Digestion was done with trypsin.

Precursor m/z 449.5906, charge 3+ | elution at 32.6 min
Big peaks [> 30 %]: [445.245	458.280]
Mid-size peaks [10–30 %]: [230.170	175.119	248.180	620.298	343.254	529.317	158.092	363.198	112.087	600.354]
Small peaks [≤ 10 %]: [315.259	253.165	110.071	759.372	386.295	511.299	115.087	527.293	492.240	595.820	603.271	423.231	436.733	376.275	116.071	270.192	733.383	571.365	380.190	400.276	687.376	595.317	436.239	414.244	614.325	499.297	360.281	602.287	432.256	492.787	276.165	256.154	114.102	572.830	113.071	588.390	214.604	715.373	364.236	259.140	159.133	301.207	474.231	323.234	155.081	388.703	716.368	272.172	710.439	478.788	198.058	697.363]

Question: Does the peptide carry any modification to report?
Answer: Yes. To report: a TMT 6/10/11-plex tag on the N-terminus.

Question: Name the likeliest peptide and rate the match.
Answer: [+229.1629]-IDIRQESTR 99%

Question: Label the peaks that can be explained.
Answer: 445.245: y7(2+), 458.280: b2, 230.170: whole tag, 175.119: y1, 620.298: y5, 343.254: b1, 158.092: y1-NH3, 363.198: y3, 112.087: imm. R-NH3, 315.259: a1, 759.372: y6-NH3, 527.293: b7-H2O(2+), 492.240: y4, 603.271: y5-NH3, 436.733: y7-NH3(2+), 270.192: IR internal, 571.365: b3, 380.190: y6-NH3(2+), 436.239: y7-H2O(2+), 602.287: y5-H2O, 492.787: b6(2+), 276.165: y2, 364.236: b4(2+), 259.140: y2-NH3, 474.231: y4-H2O, 388.703: y6(2+), 710.439: b4-NH3

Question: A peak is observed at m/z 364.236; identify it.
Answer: The ion b4(2+) accounts for m/z 364.236: the first 4 residues (IDIR), charge 2+.

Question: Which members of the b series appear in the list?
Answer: b1, b2, b3, b4 and b6.

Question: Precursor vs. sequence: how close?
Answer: Taking 449.5912 as the calculated m/z, the error equals -1.3 ppm.

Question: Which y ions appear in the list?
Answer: y1, y2, y3, y4, y5, y6 and y7.